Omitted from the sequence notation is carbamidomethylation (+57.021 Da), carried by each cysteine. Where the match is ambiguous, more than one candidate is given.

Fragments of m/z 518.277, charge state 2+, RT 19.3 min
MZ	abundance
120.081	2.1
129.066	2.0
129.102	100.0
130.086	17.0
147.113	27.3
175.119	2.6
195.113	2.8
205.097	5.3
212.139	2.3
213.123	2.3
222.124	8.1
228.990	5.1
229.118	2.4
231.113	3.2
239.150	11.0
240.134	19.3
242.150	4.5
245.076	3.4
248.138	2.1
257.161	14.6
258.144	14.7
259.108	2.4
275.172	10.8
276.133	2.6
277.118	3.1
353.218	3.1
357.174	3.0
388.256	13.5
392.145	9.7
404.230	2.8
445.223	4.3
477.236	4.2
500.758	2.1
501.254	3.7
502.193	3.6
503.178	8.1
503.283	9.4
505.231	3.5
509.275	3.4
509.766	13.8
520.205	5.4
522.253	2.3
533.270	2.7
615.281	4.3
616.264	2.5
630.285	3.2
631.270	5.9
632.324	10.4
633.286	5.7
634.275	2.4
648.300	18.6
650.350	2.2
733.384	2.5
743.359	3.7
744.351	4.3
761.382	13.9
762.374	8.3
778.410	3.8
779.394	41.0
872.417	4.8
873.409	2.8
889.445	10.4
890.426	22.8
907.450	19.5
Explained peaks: 147.11 y1+ +K, 275.17 y2+ +Q, 388.26 y3+ +L, 503.28 y4+ +D, 632.32 y5+ +E, 779.39 y6+ +F, 907.45 y7+ +Q, 257.16 b2+ +KQ, 404.23 b3+ +F, 533.27 b4+ +E, 648.30 b5+ +D, 761.38 b6+ +L, 889.45 b7+ +Q, 445.22 b7++, 129.10 y1-H2O+, 130.09 y1-NH3+, 258.14 y2-NH3+, 762.37 y6-NH3+, 890.43 y7-NH3+, 239.15 b2-H2O+, 240.13 b2-NH3+, 630.29 b5-H2O+, 631.27 b5-NH3+, 744.35 b6-NH3+, 872.42 b7-NH3+, 733.38 a6+, 509.28 precursor-H2O++, 509.77 precursor-NH3++, 229.12 internal DL, 242.15 internal LQ, 245.08 internal ED, 248.14 internal QF-CO, 259.11 internal FE-H2O, 276.13 internal QF, 277.12 internal FE, 357.17 internal DLQ, 392.15 internal FED, 505.23 internal FEDL, 520.21 internal QFED, 120.08 Imm-F
Candidates: {"KQFEDLQK": 0.99}
PTMs: none
Chemical formula: C46H74N12O15
Calculated mass: 1034.5397 Da
Precursor neutral mass: 1034.539 Da

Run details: Conditions of this sample: organism: Metallosphaera javensis and Candidatus Micrarchaeota ARM-1; material: whole cells; treatment: co-culture with symbiont ARM-1. Cleaved with trypsin. Instrument used: Orbitrap Exploris 480. Fragmentation used: HCD.